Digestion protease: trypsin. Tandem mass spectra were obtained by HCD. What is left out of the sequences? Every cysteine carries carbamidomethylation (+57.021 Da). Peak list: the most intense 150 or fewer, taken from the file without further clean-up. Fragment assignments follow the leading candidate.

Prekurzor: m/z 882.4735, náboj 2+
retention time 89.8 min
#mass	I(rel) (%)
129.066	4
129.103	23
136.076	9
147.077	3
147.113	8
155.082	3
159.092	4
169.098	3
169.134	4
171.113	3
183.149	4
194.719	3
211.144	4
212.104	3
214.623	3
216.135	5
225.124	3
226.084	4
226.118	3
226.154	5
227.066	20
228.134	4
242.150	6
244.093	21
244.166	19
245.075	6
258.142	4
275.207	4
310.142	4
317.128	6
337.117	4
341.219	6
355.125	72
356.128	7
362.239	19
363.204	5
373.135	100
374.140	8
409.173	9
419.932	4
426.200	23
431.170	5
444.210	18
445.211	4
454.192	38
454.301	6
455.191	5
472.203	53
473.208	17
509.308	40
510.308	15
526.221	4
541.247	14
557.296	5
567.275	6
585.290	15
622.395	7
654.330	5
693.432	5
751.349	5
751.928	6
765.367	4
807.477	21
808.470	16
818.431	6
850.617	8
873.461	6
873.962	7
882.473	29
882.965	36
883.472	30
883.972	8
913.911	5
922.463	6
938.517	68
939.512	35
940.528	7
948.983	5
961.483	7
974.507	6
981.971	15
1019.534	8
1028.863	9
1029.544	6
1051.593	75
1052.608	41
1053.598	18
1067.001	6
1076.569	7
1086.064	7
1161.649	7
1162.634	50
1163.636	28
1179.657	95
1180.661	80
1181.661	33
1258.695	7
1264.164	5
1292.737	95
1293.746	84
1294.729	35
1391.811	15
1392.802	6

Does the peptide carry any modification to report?
Nope.

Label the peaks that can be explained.
y1-H2O: 129.103
y1: 147.113
internal SK: 216.135
b2-H2O: 227.066
internal QV: 228.134
internal IQ: 242.150
internal DQ: 244.093
b2: 245.075
y2: 275.207
internal MNA: 317.128
internal QVI: 341.219
b3-H2O: 355.125
b3-H2O+i: 356.128
y3: 362.239
internal FSK: 363.204
b3: 373.135
b3+i: 374.140
a4: 444.210
a4+i: 445.211
b4-H2O: 454.192
internal VIQL: 454.301
b4-H2O+i: 455.191
b4: 472.203
b4+i: 473.208
y4: 509.308
y4+i: 510.308
a5: 557.296
b5-H2O: 567.275
b5: 585.290
y5: 622.395
y6: 693.432
y13-NH3²⁺: 751.928
y7: 807.477
parent-H2O²⁺: 873.461
parent-H2O²⁺+i: 873.962
parent²⁺: 882.473
y8: 938.517
y8+i: 939.512
y9: 1051.593
y10-H2O: 1161.649
y10-NH3: 1162.634
y10-NH3+i: 1163.636
y10: 1179.657
y10+i: 1180.661
y10+2i: 1181.661
y11: 1292.737
y11+i: 1293.746
y12: 1391.811
y12+i: 1392.802

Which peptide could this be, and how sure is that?
EDQVIQLMNAIFSKK (99%)

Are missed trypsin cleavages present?
1; cleavage was missed after K14.

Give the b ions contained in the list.
b2, b3, b4 and b5.

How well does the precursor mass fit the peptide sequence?
The m/z calculates to 882.4717, so the error is +2.1 ppm.

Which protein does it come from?
Dolichyl-diphosphooligosaccharide--protein glycosyltransferase subunit 2 (RPN2, P04844), residues 230 to 244.